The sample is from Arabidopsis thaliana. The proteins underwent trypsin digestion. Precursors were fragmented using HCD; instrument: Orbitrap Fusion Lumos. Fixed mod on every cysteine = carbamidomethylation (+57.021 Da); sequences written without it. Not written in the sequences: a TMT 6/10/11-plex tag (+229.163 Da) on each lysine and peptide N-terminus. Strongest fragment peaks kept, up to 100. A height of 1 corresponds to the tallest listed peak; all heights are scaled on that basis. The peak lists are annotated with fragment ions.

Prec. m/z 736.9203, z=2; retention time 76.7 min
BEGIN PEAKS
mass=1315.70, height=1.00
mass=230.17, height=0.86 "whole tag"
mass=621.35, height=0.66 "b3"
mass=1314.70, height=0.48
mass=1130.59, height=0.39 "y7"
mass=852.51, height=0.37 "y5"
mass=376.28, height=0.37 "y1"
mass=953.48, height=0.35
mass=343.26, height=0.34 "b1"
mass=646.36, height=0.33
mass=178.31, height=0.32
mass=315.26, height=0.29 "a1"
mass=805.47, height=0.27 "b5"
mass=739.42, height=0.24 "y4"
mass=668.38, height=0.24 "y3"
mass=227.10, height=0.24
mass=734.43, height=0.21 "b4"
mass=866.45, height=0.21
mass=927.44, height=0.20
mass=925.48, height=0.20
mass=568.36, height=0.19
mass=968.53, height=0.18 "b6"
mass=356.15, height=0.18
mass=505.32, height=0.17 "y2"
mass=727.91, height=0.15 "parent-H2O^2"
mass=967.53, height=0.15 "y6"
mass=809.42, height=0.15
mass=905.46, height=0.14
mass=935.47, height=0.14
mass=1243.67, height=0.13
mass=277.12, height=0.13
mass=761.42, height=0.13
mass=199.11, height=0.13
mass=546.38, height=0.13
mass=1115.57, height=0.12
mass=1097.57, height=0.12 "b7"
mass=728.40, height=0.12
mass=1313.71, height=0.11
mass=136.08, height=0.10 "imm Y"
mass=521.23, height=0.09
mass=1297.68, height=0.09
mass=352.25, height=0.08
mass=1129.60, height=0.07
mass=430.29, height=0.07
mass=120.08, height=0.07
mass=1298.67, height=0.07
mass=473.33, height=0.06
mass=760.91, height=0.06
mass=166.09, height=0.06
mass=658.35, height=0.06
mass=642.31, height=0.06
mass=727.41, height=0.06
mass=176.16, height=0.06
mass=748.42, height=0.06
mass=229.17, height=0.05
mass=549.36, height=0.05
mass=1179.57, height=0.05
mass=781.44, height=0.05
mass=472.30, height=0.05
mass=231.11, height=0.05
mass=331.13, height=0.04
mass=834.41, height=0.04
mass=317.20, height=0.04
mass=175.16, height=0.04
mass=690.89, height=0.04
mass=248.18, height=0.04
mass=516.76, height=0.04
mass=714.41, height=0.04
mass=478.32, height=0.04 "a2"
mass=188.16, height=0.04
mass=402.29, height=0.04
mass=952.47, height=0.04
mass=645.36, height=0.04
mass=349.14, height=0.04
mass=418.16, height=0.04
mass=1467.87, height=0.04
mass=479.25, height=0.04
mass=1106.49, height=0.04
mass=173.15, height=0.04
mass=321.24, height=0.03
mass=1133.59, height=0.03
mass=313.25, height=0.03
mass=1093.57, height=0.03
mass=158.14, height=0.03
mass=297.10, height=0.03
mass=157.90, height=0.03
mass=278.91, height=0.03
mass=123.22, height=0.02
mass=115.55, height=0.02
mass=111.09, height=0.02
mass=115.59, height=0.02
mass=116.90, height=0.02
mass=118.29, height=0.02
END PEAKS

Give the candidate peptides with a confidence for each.
IYDLAYEK (confidence 90%)

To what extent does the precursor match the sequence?
A theoretical m/z of 736.9237 puts the error at -4.6 ppm.

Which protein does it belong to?
Probable inactive ATP-dependent zinc metalloprotease FTSHI 5, chloroplastic (FTSHI5, F4J3N2), residues 1236 to 1243 (not unique: other genes encoding it, 4).

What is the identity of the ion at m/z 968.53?
The identity of the m/z 968.53 peak is b6: the first 6 residues (IYDLAY), charge 1+.